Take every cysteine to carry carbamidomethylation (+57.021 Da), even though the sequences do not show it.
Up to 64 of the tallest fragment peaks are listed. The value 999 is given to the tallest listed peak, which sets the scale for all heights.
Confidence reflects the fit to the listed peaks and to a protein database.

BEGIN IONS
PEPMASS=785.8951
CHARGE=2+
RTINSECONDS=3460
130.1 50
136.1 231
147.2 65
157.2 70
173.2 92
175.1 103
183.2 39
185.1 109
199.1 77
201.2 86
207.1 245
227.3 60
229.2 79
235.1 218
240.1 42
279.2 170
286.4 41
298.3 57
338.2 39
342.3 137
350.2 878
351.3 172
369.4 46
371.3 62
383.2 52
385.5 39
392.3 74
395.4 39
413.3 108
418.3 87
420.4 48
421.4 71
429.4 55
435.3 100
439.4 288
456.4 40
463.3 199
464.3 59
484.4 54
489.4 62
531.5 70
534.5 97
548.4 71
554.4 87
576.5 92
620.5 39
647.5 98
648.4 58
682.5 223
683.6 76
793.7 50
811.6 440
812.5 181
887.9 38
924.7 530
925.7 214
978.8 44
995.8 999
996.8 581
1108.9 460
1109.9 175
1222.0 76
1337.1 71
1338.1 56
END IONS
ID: AYDLLAIEQDTYR - very strong
Modifications: none | Chemical formula: C70H107N17O24 | Precursor error: +5.2 ppm | Share of listed intensity explained: 74% | Backbone bonds with an ion: 11 of 12 | Measured neutral mass: 1569.776 Da | Termini: one end was not made by the enzyme | Stretches of unproven order: A1-Y2
Explained peaks: {"175.1": "y1", "338.2": "y2", "439.4": "y3", "554.4": "y4", "682.5": "y5", "811.6": "y6", "924.7": "y7", "995.8": "y8", "1108.9": "y9", "235.1": "b2", "350.2": "b3", "463.3": "b4", "576.5": "b5", "647.5": "b6", "157.2": "y1-H2O", "421.4": "y3-H2O", "207.1": "a2", "435.3": "a4", "548.4": "a5", "136.1": "imm(Y)", "351.3": "b3 13C", "464.3": "b4 13C", "683.6": "y5 13C", "812.5": "y6 13C", "925.7": "y7 13C", "996.8": "y8 13C", "1109.9": "y9 13C"}

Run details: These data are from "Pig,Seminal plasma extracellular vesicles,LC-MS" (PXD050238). Material from Sus scrofa domesticus was analysed. Proteomics of seminal plasma extracellular vesicles from boars with extremely high or low sperm motility, to find protein biomarkers related to sperm motility. Twelve boars were studied, six per motility group. Sample conditions: strain: Yorkshire; material: seminal plasma extracellular vesicles; extract: ultracentrifugation-isolated vesicles, urea lysis, FASP trypsin digest. Digested with trypsin. MS instrument: Orbitrap Fusion | fragmentation: HCD. Fragment masses are of low resolution, good to about 0.5 m/z.